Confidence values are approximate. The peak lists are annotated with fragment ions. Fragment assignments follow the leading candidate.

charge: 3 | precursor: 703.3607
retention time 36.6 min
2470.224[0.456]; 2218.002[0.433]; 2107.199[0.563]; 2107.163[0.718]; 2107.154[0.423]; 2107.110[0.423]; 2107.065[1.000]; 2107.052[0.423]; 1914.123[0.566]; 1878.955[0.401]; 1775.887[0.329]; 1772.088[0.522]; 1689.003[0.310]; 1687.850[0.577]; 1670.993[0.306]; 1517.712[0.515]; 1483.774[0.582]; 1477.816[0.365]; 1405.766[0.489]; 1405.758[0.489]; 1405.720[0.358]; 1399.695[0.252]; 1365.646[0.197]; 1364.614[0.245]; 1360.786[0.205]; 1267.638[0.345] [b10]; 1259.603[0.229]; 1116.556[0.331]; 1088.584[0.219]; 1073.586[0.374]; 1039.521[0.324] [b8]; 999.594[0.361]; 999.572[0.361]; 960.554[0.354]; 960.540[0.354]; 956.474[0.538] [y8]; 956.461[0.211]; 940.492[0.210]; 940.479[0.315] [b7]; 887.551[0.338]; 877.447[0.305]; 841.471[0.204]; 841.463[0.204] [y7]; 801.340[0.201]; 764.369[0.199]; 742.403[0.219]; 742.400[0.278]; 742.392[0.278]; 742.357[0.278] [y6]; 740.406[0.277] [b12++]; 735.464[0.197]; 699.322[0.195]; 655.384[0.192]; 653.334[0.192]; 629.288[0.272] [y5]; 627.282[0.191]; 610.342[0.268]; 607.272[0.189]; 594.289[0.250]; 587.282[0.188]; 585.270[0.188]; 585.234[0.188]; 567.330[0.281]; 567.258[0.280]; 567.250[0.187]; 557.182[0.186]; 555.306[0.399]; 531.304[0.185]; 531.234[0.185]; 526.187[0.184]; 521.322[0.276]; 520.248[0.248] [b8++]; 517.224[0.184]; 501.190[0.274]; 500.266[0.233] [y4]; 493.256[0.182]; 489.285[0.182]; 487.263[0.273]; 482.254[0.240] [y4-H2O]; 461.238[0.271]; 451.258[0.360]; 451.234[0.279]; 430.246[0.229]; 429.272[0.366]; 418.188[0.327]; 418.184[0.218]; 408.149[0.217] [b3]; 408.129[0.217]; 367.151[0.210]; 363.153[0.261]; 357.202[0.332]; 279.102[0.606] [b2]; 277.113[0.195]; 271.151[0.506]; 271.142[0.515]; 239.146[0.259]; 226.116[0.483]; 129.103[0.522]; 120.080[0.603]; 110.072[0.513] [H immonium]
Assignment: YDEYLKQVIDVLETDKH (0.90)
Formula: C95H146N22O32
Monoisotopic mass: 2107.0474 Da
Precursor error: +6.1 ppm
Explained intensity: 14%
Cleavages seen: 9 of 16
From protein: Nucleobindin-2 (NUCB2, P80303)
Protein positions: 54-70
Measured neutral mass: 2107.060 Da
Order taken from the database: Y1-D2, Y4-Q7, T14-H17

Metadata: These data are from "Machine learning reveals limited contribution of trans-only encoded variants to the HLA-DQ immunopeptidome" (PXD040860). Species: Homo sapiens. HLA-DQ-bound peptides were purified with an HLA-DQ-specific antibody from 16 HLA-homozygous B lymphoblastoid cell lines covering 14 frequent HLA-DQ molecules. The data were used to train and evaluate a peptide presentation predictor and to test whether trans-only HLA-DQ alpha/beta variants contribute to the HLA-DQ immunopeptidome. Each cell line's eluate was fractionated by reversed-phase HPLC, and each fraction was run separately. The sample: run type: fraction series; strain: IHW09063; material: HLA-homozygous B lymphoblastoid cells; medium: RPMI with 15% fetal bovine serum and sodium pyruvate; extract: HLA-DQ-bound peptides (SPVL3 antibody affinity eluate); fraction: RP-HPLC fraction 25. Enzyme field: none; sample not digested. Source instrument: TripleTOF 5600.